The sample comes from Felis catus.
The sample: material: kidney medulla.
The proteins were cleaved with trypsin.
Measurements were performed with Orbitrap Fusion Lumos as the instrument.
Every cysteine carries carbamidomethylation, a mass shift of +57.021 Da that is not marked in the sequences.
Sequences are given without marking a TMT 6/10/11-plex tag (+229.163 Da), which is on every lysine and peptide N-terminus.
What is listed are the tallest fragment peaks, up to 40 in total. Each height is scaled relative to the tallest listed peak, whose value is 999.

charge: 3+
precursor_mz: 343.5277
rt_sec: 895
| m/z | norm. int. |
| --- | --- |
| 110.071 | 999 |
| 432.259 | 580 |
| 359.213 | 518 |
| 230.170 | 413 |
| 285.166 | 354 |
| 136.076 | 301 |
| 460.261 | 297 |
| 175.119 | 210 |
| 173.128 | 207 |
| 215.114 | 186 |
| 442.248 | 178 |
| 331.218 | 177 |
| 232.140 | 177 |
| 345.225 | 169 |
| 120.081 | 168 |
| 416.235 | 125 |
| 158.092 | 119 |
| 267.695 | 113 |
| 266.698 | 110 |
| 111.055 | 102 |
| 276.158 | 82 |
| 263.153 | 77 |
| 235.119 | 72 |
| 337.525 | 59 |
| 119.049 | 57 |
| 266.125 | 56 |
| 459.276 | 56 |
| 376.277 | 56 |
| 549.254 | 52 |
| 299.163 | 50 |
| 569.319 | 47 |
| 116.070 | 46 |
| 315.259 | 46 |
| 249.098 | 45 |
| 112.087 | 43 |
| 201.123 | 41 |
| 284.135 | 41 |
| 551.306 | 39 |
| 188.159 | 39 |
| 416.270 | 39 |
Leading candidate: ETHSIGR (0.99)
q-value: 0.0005
From protein: Chromosome 11 open reading frame 54 (CD1H11orf54, A0ABI7XIT2)
Residues: 291-297
Protein's organism: Felis catus
Interpreted peaks: imm H (110.07) | imm R-NH3 (112.09) | y1-NH3 (158.09) | internal SI-CO (173.13) | y1 (175.12) | internal SI (201.12) | y2-NH3 (215.11) | intact tag (230.17) | y2 (232.14) | y5-H2O²⁺ (276.16) | y5²⁺ (285.17) | b3²⁺ (299.16) | a1 (331.22) | parent-H2O³⁺ (337.53) | y3 (345.23) | b1 (359.21) | y4 (432.26) | b2-H2O (442.25) | b2 (460.26) | y5-H2O (551.31) | y5 (569.32)